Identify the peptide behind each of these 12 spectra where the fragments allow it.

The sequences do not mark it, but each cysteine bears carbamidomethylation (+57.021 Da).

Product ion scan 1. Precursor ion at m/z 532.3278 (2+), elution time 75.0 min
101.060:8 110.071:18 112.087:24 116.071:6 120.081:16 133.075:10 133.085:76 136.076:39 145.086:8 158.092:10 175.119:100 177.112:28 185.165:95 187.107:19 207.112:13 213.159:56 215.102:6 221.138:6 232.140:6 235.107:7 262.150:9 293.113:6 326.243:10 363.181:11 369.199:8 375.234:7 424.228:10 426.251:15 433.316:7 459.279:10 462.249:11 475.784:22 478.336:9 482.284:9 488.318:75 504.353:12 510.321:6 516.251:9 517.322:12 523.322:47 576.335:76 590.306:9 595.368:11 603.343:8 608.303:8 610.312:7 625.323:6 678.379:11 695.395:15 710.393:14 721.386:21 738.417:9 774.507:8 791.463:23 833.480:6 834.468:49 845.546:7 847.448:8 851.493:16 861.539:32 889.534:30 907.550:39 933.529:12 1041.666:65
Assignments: 175.12 (y1+); 262.15 (y2+); 375.23 (y3+); 488.32 (y4+); 625.32 (y5+); 738.42 (y6+); 851.49 (y7+); 426.25 (y7++); 475.78 (y8++); 213.16 (b2+); 326.24 (b3+); 576.34 (b5+); 889.53 (b8+); 158.09 (y1-NH3+); 608.30 (y5-NH3+); 721.39 (y6-NH3+); 833.48 (y7-H2O+); 834.47 (y7-NH3+); 933.53 (y8-NH3+); 185.17 (a2+); 861.54 (a8+); 523.32 (precursor-H2O++); 112.09 (immonium R-NH3)
Ranked matches:
- LVILDILSR + a sodium ion in place of a proton (+21.982 Da) (site open) (confidence 90%)

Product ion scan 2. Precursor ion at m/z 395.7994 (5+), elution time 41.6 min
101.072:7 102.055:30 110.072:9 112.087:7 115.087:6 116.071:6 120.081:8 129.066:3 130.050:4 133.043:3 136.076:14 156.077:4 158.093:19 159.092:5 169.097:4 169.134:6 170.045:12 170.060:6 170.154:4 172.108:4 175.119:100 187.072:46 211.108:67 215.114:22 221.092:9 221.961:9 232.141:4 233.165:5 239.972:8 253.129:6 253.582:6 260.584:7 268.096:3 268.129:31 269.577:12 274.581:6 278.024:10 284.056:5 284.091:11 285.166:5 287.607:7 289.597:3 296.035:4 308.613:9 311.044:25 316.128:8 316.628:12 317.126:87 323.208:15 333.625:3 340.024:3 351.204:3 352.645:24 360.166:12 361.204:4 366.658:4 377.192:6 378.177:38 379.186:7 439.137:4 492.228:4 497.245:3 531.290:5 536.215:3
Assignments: nothing assigned
Ranked matches: unknown

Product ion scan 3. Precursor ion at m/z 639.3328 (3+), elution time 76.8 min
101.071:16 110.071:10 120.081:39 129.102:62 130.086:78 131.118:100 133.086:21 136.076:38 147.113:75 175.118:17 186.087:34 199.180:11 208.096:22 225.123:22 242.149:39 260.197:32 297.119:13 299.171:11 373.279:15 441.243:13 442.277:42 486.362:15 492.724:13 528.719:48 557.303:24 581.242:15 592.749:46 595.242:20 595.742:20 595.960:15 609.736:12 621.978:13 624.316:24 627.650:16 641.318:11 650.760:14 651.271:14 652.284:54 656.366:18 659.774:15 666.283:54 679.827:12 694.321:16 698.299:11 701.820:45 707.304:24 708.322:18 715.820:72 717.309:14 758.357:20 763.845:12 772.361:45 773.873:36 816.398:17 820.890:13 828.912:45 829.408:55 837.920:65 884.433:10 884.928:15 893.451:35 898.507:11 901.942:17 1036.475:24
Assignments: 147.11 (y1+); 260.20 (y2+); 373.28 (y3+); 486.36 (y4+); 624.32 (y10++); 837.92 (y14++); 901.94 (y15++); 242.15 (b2+); 299.17 (b3+); 129.10 (y1-H2O+); 130.09 (y1-NH3+); 679.83 (y11-H2O++); 828.91 (y14-H2O++); 829.41 (y14-NH3++); 893.45 (y15-NH3++); 225.12 (b2-NH3+); 101.07 (immonium Q); 120.08 (immonium F)
Ranked matches:
- LQGQIESFDQFVILLK with a calcium ion in place of two protons (+37.947 Da); the site is not settled (confidence 90%)

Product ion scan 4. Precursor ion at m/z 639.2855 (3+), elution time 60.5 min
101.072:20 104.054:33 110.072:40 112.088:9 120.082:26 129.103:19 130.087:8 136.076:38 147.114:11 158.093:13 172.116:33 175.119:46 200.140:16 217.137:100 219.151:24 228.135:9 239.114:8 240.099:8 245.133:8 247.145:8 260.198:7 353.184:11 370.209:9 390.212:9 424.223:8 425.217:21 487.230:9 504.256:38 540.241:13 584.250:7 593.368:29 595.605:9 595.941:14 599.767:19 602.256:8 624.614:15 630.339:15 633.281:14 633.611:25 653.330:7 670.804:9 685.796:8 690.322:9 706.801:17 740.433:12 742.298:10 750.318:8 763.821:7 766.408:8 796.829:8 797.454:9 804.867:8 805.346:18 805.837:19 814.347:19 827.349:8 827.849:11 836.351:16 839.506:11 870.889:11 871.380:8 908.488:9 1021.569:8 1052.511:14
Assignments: 175.12 (y1+); 390.21 (y4+); 504.26 (y5+); 690.32 (y7+); 595.61 (y16+++); 245.13 (b2+); 158.09 (y1-NH3+); 487.23 (y5-NH3+); 602.26 (y6-NH3+); 763.82 (y14-NH3++); 827.85 (y15-NH3++); 217.14 (a2+); 633.28 (precursor-H2O+++); 633.61 (precursor-NH3+++); 101.07 (immonium Q); 104.05 (immonium M); 112.09 (immonium R-NH3); 595.94 (y16+++ 13C)
Ranked matches:
- MIQEQTMLNVADNSGAR plus a potassium ion in place of a proton (+37.956 Da), site not determined (confidence 40%)

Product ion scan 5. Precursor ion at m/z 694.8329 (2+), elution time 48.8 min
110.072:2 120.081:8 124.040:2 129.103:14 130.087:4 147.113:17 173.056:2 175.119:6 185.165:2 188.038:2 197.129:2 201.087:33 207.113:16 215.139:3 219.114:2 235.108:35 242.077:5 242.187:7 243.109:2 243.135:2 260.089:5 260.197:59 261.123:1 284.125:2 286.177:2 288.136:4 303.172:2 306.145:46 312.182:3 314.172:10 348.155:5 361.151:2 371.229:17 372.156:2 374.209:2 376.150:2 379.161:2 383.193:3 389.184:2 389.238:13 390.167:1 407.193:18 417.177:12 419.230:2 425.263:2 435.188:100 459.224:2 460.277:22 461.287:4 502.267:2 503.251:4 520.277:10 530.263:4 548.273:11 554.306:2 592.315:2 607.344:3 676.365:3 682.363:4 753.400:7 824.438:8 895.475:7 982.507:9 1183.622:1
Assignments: 175.12 (y1+); 312.18 (y2+); 425.26 (y3+); 554.31 (y4+); 682.36 (y5+); 753.40 (y6+); 824.44 (y7+); 895.48 (y8+); 982.51 (y9+); 173.06 (b2+); 260.09 (b3+); 242.08 (b3-H2O+); 110.07 (immonium H); 120.08 (immonium F)
Ranked matches:
- N[+0.9840]GSFSAAAQELHR (confidence 90%)
Formula: C58H89N19O21
Share of listed intensity explained: 12%

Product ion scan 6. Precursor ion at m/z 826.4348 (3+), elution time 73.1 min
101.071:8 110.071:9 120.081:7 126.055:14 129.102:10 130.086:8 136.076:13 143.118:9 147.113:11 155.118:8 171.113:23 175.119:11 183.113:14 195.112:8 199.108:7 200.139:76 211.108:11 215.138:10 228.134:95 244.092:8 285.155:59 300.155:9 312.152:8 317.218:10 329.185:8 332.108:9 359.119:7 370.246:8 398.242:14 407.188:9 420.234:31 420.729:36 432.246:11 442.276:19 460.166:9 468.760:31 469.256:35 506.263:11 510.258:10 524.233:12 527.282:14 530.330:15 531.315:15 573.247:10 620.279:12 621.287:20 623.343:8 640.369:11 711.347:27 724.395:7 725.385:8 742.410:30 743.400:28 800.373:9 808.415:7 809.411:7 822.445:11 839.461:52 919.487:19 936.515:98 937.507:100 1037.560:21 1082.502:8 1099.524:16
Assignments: 147.11 (y1+); 317.22 (y3+); 530.33 (y5+); 742.41 (y7+); 839.46 (y8+); 420.23 (y8++); 936.52 (y9+); 468.76 (y9++); 1037.56 (y10+); 228.13 (b2+); 285.16 (b3+); 398.24 (b4+); 527.28 (b5+); 640.37 (b6+); 1099.52 (b10+); 129.10 (y1-H2O+); 130.09 (y1-NH3+); 725.39 (y7-NH3+); 919.49 (y9-NH3+); 211.11 (b2-NH3+); 510.26 (b5-NH3+); 623.34 (b6-NH3+); 1082.50 (b10-NH3+); 200.14 (a2+); 370.25 (a4+); 143.12 (int LG-CO); 171.11 (int LG); 195.11 (int PP); 199.11 (int TP); 215.14 (int LT); 244.09 (int DQ); 300.16 (int GIE); 332.11 (int TDD); 359.12 (int DDQ); 460.17 (int TDDQ); 506.26 (int PPPDV); 101.07 (immonium Q)
Ranked matches:
- NLGIELTDDQLNITPPPDVNGLK selected as M+1 (confidence 90%)
- NLGIELTDDQLN[+0.9840]ITPPPDVNGLK (confidence 10%)
Either deamidation, or the instrument picked a heavier isotope.
Formula: C108H178N28O38
Share of listed intensity explained: 63%
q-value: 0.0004

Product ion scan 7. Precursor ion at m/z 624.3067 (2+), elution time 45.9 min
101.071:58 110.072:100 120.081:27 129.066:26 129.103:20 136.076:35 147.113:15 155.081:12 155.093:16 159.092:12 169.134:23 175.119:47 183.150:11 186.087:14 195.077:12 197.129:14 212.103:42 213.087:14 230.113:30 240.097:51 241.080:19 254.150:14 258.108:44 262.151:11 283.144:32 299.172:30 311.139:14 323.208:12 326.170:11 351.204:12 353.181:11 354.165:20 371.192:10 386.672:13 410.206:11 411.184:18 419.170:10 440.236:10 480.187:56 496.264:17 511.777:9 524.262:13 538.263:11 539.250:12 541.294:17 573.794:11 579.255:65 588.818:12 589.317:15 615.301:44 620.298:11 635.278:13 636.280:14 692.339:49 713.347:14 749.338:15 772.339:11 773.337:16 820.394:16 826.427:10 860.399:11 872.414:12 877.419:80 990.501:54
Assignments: nothing assigned
Ranked matches: unassigned

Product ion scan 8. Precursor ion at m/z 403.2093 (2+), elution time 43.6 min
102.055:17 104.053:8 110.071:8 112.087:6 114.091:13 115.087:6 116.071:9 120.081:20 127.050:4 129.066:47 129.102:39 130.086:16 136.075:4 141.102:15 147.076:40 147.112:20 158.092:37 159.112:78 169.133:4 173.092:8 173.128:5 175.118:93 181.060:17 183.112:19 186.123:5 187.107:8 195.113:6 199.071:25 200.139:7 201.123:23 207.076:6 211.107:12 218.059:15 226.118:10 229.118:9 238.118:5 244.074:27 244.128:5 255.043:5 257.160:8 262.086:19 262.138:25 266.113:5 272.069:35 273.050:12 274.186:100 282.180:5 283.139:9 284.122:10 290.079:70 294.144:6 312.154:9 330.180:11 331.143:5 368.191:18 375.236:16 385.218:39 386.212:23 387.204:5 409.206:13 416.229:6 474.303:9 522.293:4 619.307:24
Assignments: 147.11 (y1+); 262.14 (y2+); 409.21 (y3+); 522.29 (y4+); 619.31 (y5+); 187.11 (b2+); 284.12 (b3+); 129.10 (y1-H2O+); 130.09 (y1-NH3+); 244.13 (y2-H2O+); 266.11 (b3-H2O+); 159.11 (a2+); 120.08 (immonium F)
Ranked matches:
- SVN[-17.0265]IFDK (confidence 75%)

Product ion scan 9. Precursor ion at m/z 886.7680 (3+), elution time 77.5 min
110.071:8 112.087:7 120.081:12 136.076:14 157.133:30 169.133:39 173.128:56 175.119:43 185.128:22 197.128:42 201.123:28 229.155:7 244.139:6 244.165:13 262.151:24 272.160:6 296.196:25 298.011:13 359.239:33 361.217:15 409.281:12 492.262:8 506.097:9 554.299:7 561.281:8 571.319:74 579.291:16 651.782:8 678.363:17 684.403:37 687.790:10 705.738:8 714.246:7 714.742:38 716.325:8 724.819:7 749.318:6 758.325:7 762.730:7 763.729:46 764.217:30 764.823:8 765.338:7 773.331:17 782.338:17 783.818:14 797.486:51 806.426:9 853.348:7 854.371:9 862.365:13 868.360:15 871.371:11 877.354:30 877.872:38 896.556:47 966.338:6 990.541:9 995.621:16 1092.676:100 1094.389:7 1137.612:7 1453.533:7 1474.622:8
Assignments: 175.12 (y1+); 359.24 (y3+); 571.32 (y5+); 684.40 (y6+); 797.49 (y7+); 896.56 (y8+); 995.62 (y9+); 1092.68 (y10+); 185.13 (b2+); 1453.53 (b12+); 716.33 (b7-CH4SO+); 157.13 (a2+); 296.20 (int PVV); 409.28 (int LPVV); 112.09 (immonium R-NH3); 120.08 (immonium F); 136.08 (immonium Y)
Ranked matches:
- ALEDM[+15.9949]GFYCVDNLPVVLLPDLAR, carrying a sodium ion in place of a proton (+21.982 Da) at an undetermined site (confidence 40%)

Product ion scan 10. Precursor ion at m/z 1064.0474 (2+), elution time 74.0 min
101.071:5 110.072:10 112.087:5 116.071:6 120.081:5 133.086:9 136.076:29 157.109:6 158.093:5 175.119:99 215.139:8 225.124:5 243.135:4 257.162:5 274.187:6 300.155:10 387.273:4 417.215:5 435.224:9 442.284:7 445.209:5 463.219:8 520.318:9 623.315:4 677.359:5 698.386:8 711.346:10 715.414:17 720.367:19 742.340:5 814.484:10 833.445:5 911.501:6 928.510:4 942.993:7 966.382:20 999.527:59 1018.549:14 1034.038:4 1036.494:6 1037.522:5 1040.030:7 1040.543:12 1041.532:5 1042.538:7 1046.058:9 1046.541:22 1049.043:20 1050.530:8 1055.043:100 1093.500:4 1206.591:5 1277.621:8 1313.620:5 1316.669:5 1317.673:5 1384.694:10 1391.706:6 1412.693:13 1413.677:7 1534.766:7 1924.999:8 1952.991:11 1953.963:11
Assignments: nothing assigned
Ranked matches: no confident match

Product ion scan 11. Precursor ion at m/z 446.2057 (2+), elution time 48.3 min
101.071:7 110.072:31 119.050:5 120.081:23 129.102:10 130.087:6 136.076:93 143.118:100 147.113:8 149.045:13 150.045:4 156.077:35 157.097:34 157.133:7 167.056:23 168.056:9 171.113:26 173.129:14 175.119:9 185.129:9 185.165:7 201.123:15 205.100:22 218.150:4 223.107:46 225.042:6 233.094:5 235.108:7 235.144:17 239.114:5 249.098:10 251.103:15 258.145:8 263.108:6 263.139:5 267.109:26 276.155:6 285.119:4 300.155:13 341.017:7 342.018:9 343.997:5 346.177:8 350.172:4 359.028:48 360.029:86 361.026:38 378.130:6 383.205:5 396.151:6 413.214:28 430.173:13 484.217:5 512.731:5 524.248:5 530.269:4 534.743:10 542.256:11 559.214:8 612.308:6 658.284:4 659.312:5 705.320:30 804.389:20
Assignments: 156.08 (y1+); 530.27 (y5+); 659.31 (y6+); 233.09 (b2+); 205.10 (a2+); 110.07 (immonium H); 120.08 (immonium F)
Ranked matches:
- TMEGFGIH (confidence 30%)

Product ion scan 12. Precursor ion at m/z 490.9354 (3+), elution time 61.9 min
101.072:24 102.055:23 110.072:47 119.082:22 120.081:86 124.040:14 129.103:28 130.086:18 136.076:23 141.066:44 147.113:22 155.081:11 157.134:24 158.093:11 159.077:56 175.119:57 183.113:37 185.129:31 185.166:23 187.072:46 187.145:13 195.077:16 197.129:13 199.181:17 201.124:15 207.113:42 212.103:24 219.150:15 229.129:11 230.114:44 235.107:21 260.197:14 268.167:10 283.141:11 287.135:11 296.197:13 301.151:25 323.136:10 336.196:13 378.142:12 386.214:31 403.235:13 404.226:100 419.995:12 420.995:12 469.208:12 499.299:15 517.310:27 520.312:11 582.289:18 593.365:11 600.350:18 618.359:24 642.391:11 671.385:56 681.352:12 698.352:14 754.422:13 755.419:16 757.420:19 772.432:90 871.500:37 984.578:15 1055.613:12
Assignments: 175.12 (y1+); 404.23 (y4+); 517.31 (y5+); 600.35 (y6+); 671.39 (y7+); 336.20 (y7++); 772.43 (y8+); 871.50 (y9+); 984.58 (y10+); 1055.61 (y11+); 187.07 (b2+); 158.09 (y1-NH3+); 229.13 (y2-NH3+); 386.21 (y4-H2O+); 499.30 (y5-H2O+); 754.42 (y8-H2O+); 469.21 (b5-H2O+); 582.29 (b6-H2O+); 681.35 (b7-H2O+); 159.08 (a2+); 155.08 (int AT[-18.0106]); 157.13 (int AL-CO); 183.11 (int VT-H2O); 185.13 (int AL); 197.13 (int T[-18.0106]L); 201.12 (int VT); 212.10 (int TQ-H2O); 230.11 (int TQ); 268.17 (int AT[-18.0106]L); 283.14 (int TQA-H2O); 301.15 (int TQA); 101.07 (immonium Q); 102.06 (immonium E)
Ranked matches:
- GETQALVTAT[-18.0106]LGTAR (confidence 80%)

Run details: The protease here was trypsin. Spectra were recorded on Q Exactive HF using HCD fragmentation.